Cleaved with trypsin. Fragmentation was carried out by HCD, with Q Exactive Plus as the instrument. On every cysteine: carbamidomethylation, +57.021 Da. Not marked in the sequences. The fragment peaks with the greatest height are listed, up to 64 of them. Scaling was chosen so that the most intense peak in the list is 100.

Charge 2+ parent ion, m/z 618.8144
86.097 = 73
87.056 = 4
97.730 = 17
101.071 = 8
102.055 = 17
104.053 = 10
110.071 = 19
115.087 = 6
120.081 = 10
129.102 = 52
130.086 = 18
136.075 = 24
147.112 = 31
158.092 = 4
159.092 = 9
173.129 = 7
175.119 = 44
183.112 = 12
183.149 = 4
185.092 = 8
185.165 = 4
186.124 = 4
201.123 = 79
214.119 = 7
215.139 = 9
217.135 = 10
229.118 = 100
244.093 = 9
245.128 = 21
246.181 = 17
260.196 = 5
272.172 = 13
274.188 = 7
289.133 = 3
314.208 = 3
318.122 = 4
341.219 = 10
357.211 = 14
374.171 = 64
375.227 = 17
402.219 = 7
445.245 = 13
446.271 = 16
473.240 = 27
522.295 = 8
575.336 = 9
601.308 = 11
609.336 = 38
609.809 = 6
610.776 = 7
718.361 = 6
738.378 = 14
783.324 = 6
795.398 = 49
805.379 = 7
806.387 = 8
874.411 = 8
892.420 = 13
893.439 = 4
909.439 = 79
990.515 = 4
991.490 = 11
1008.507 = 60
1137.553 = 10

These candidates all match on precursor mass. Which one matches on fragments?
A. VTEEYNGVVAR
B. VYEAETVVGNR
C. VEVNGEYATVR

Answer: C
The b and y ion matches total 5 for A, 3 for B and 10 for C.

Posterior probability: 0.99
Peak identities: 87.056 is N immonium, 102.055 is E immonium, 136.075 is Y immonium, 158.092 is y1-NH3, 175.119 is y1, 186.124 is internal VN-CO, 201.123 is a2, 214.119 is internal VN, 229.118 is b2, 274.188 is y2, 446.271 is y4, 609.336 is y5, 609.809 is parent-H2O++, 738.378 is y6, 795.398 is y7, 892.420 is y8-NH3, 909.439 is y8, 991.490 is y9-NH3, 1008.507 is y9, 1137.553 is y10